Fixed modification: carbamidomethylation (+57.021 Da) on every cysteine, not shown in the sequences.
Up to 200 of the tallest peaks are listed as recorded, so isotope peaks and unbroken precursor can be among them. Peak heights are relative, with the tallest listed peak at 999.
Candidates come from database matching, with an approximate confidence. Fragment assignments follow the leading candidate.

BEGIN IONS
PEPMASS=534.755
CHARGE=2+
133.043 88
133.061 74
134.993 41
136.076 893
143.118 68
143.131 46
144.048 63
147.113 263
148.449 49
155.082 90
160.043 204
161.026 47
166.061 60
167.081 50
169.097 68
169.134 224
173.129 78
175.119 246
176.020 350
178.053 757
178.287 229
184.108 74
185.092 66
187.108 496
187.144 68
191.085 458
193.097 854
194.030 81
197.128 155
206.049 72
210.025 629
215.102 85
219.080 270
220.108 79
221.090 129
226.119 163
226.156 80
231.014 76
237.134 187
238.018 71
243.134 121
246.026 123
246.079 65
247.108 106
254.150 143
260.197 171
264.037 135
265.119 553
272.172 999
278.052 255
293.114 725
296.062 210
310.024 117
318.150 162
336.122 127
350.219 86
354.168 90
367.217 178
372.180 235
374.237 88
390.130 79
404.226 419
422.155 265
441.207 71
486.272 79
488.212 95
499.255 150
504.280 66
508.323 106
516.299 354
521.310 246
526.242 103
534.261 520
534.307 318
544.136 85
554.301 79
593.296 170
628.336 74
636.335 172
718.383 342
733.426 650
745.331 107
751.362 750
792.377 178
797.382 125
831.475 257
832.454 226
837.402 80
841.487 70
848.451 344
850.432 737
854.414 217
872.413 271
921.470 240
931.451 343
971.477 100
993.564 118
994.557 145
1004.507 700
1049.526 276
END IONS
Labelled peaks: 147.113 y1 +K | 260.197 y2 +L | 374.237 y3 +N | 521.310 y4 +F | 636.335 y5 +D | 751.362 y6 +D | 850.432 y7 +V | 921.470 y8 +A | 219.080 b2 +M(ox)A | 318.150 b3 +V | 504.280 y4-17 | 155.082 b2-64 | 254.150 b3-64 | 191.085 a2 | 526.242 prec-17^2+
Proposed peptide: M(ox)AVDDFNLK
Probability: 99%
Could also be: none found
Formula: C46H73N11O16S | Calculated monoisotopic mass: 1067.4957 Da | Matched intensity: 18% | Bond coverage: 8 of 8 | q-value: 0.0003

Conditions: Source species: Mus musculus. Conditions of this sample: strain: EGFP-SSC cell line; material: spermatogonial stem cell lysate; treatment: H3K9me2 peptide bait; time: 48 h differentiation co-culture; extract: biotin-streptavidin peptide pull-down, on-bead digest. Peptides were generated by digestion with trypsin. Source instrument: Orbitrap Fusion Lumos. The software merged each recognised isotope cluster into one peak at charge 1.